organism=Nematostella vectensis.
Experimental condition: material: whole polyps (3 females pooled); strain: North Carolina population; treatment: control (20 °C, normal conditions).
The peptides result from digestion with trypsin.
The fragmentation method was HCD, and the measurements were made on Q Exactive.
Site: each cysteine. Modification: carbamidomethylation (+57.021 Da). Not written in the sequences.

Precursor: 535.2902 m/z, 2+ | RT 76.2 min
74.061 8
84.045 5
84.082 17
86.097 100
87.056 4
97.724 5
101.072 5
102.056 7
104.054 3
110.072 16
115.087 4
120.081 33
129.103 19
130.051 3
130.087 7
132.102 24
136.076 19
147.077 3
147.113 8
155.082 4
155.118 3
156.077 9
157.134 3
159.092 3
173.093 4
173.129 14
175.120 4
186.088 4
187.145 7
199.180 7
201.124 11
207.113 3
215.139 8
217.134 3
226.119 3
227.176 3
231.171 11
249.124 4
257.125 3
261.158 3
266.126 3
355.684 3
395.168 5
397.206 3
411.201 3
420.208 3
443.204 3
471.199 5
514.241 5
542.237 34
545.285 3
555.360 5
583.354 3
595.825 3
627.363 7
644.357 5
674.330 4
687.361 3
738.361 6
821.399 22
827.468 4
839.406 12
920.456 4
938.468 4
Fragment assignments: 132.102 [y1 +I], 231.171 [y2 +V], 471.199 [b4], 542.237 [b5 +A], 738.361 [b7 +PV], 839.406 [b8 +T], 420.208 [b8 2+], 938.468 [b9 +V], 821.399 [b8-H2O], 411.201 [b8-H2O 2+], 920.456 [b9-H2O], 249.124 [a2], 443.204 [a4], 514.241 [a5], 173.129 [internal VT-CO], 201.124 [internal VT], 266.126 [internal GHA], 395.168 [internal EGHA], 74.061 [imm T], 84.045 [imm E-H2O], 86.097 [imm L/I], 102.056 [imm E], 110.072 [imm H], 120.081 [imm F]
Leading candidate: FEGHAPVTVI (very strong)
Elemental formula: C50H76N12O14
Mass error: +5.1 ppm
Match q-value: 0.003
Protein match: Septin-type G domain-containing protein (NEMVEDRAFT_v1g240575, A7RTI7)
Position in protein: 275-284
Taxon: Nematostella vectensis
Measured neutral mass: 1068.566 Da
Peptide ends: one end was not made by the enzyme
Residues whose order the peaks leave open: F1-H4, P6-V7